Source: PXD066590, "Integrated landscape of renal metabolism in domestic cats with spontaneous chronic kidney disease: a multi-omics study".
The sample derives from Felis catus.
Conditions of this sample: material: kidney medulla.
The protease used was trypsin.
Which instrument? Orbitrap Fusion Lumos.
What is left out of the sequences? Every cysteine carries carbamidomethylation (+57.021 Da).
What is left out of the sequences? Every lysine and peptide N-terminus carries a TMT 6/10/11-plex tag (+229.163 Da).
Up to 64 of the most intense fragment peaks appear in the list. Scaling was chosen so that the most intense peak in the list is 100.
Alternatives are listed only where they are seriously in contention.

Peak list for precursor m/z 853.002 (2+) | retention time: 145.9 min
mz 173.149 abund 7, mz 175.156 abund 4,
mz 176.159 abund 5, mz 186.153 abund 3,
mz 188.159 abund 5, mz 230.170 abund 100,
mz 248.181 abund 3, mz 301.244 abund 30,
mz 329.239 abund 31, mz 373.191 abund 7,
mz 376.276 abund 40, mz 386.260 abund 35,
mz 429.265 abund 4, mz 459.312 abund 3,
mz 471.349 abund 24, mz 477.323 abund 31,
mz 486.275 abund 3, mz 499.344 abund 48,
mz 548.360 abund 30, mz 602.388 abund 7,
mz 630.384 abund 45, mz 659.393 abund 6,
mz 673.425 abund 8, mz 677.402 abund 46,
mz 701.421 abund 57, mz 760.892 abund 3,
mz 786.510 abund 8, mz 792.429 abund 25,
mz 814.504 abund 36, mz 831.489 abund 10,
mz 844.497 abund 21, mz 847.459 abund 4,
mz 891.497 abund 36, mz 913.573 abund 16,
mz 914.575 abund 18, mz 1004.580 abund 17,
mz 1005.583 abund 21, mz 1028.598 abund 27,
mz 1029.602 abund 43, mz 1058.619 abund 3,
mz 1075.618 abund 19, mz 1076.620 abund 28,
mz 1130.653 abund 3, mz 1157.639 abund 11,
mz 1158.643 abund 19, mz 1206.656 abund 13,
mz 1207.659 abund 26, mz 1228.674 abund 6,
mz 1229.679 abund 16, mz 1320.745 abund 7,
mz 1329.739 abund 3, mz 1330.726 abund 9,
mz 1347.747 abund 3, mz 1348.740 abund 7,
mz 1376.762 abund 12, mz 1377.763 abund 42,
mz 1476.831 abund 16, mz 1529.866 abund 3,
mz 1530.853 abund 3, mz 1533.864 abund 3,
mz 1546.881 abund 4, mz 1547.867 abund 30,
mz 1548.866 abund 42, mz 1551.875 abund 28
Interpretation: VGLMAIVDEATK
Estimated confidence: firm, 99%
Modified residues: only the fixed ones
Elemental formula: C70[13C]8H135N15[15N]2O22S
Theoretical neutral mass: 1703.9897 Da
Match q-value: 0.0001
Protein match: Apolipoprotein A-I (APOA1, A0ABI7YH13)
Position in protein: 300-311
Observed mass: 1703.989 Da
What each peak is: y_1 = 376.276 | y_2 = 477.323 | y_3 = 548.360 | y_4 = 677.402 | y_5 = 792.429 | y_6 = 891.497 | y_7 = 1004.580 | y_8 = 1075.618 | y_9 = 1206.656 | y_11 = 1376.762 | b_1 = 329.239 | b_2 = 386.260 | b_3 = 499.344 | b_4 = 630.384 | b_5 = 701.421 | b_6 = 814.504 | b_7 = 913.573 | b_8 = 1028.598 | b_9 = 1157.639 | b_10 = 1228.674 | y_2-H2O = 459.312 | y_4-H2O = 659.393 | a_1 = 301.244 | a_3 = 471.349 | a_4 = 602.388 | a_5 = 673.425 | a_6 = 786.510 | int GLMA = 373.191 | tag ion = 230.170 | b_7 isotope = 914.575 | y_7 isotope = 1005.583